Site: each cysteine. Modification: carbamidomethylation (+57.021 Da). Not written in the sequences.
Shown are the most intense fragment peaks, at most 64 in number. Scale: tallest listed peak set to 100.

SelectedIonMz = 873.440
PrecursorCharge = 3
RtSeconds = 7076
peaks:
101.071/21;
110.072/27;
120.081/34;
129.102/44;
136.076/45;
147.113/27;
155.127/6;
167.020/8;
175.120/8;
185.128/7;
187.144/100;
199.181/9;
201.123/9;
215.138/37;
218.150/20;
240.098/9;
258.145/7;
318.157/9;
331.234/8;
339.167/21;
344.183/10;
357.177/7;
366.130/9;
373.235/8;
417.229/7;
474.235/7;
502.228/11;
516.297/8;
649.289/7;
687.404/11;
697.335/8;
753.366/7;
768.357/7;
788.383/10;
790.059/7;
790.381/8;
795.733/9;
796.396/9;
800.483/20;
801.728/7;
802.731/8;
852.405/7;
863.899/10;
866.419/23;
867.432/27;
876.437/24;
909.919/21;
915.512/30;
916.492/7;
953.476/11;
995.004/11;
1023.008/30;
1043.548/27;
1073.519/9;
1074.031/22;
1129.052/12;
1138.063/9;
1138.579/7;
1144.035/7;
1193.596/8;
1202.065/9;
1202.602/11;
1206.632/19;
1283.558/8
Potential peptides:
#1 TLEQTGHVSSEN[Deamidated]KYQDILNEIAK | 0.55
#2 TLEQ[Deamidated]TGHVSSENKYQDILNEIAK | 0.45
Localization is not certain.
Protein match: Ras GTPase-activating-like protein IQGAP2 (IQGAP2, Q13576) | Location: 1380-1402
Fragment annotation for the leading candidate: 101.071 (Q immonium), 110.072 (H immonium), 129.102 (y1-H2O), 136.076 (Y immonium), 147.113 (y1), 185.128 (int(IA)), 187.144 (a2), 201.123 (y2-NH3), 215.138 (b2), 218.150 (y2), 331.234 (y3), 344.183 (b3), 357.177 (int(QDI)), 687.404 (y6), 788.383 (b14^2+), 800.483 (y7), 852.405 (b15^2+), 867.432 (p-H2O^3+), 909.919 (b16^2+), 915.512 (y8), 953.476 (b9), 995.004 (y17^2+), 1023.008 (b18^2+), 1074.031 (y19^2+), 1129.052 (y20-H2O^2+), 1138.063 (y20^2+), 1193.596 (y21-H2O^2+), 1202.602 (y21^2+), 1206.632 (y10)

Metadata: The sample analysed here came from Homo sapiens. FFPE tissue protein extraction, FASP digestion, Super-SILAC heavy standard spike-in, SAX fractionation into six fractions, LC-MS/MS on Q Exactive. Conditions of this sample: material: prostate tissue, formalin-fixed paraffin-embedded; method: Super-SILAC spike-in standard, SAX fractionation, Q Exactive; extract: whole cell protein extract, FASP digest. Digest: trypsin. Ions fragmented via HCD.